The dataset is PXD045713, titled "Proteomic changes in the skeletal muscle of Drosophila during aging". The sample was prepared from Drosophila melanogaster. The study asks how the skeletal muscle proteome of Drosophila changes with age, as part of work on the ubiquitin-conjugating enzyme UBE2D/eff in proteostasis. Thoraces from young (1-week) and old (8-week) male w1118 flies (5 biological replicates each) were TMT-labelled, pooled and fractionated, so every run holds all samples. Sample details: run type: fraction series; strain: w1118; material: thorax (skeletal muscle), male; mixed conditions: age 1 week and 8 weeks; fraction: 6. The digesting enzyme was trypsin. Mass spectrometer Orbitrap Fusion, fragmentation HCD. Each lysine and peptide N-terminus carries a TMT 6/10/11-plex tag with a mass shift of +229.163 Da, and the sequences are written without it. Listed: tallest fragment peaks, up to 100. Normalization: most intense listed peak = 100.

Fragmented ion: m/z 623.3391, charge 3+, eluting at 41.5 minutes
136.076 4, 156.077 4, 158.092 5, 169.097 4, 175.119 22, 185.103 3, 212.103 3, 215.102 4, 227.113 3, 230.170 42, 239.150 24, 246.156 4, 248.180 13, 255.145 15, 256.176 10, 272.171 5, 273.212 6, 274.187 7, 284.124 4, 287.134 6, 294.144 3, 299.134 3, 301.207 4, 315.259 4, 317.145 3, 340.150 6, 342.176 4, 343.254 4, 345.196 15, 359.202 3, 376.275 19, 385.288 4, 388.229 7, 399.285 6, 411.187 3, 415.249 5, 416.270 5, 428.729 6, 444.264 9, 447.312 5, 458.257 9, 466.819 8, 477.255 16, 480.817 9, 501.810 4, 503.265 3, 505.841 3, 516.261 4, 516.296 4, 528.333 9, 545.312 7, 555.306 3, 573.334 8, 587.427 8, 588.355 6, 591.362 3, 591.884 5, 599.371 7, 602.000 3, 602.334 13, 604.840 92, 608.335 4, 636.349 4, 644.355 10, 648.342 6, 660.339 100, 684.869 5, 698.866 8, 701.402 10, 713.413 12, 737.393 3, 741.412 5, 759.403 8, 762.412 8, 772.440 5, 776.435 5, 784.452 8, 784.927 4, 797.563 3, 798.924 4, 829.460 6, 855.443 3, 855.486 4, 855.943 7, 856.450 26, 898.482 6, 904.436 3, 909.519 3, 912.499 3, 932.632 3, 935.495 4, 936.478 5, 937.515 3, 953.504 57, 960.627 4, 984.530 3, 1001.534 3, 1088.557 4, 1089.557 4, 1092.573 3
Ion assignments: y(1) at 175.119, y(2) at 272.171, y(3) at 359.202, y(5) at 573.334, y(8) at 856.450, y(8)++ at 428.729, y(9) at 953.504, y(9)++ at 477.255, y(11)++ at 604.840, y(14)++ at 762.412, b(1) at 345.196, b(2) at 444.264, b(3) at 545.312, b(4) at 660.339, b(5) at 759.403, b(6)++ at 458.257, b(8)++ at 555.306, b(10)++ at 648.342, b(11)++ at 698.866, b(13)++ at 798.924, y(1)-NH3 at 158.092, y(2)-NH3 at 255.145, y(3)-NH3 at 342.176, y(9)-H2O at 935.495, y(9)-NH3 at 936.478, b(6)-NH3 at 898.482, a(2) at 416.270, internal-DV at 215.102, internal-VR at 256.176, internal-PGE at 284.124, cleaved tag at 230.170
Best hit: DVTDVRPPGETISPR - near certain, 99%
Molecular formula: C77[13C]4H135N22[15N]O27
Theoretical neutral mass: 1867.0002 Da
Matched intensity: 58%
Precursor neutral mass: 1866.995 Da
Order not fixed by the main ion series: G9-E10